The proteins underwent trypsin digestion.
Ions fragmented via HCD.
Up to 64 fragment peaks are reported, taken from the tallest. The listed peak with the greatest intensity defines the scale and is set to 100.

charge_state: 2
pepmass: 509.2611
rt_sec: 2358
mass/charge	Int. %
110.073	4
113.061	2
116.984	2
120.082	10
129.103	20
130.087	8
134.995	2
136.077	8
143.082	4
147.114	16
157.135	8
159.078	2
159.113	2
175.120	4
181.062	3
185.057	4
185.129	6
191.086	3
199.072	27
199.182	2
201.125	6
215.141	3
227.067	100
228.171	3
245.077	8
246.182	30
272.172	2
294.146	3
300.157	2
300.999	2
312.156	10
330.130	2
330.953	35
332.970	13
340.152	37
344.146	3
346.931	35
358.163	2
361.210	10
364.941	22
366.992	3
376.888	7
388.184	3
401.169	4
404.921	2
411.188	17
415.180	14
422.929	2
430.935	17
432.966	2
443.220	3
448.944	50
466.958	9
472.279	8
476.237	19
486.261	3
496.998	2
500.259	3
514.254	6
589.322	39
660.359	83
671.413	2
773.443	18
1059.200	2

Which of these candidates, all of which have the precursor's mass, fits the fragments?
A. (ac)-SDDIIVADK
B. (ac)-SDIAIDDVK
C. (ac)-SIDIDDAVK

Answer: B

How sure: 99%
Ion assignments:
- 129.10: y1-H2O+
- 130.09: y1-NH3+
- 147.11: y1+
- 157.14: internal IA-CO
- 185.13: internal IA
- 227.07: b2-H2O+
- 228.17: y2-H2O+
- 245.08: b2+
- 246.18: y2+
- 300.16: internal DIA
- 330.13: internal DDV
- 340.15: b3-H2O+
- 344.15: internal IDD
- 358.16: b3+
- 361.21: y3+
- 411.19: b4-H2O+
- 476.24: y4+
- 500.26: parent-H2O++
- 589.32: y5+
- 660.36: y6+
- 773.44: y7+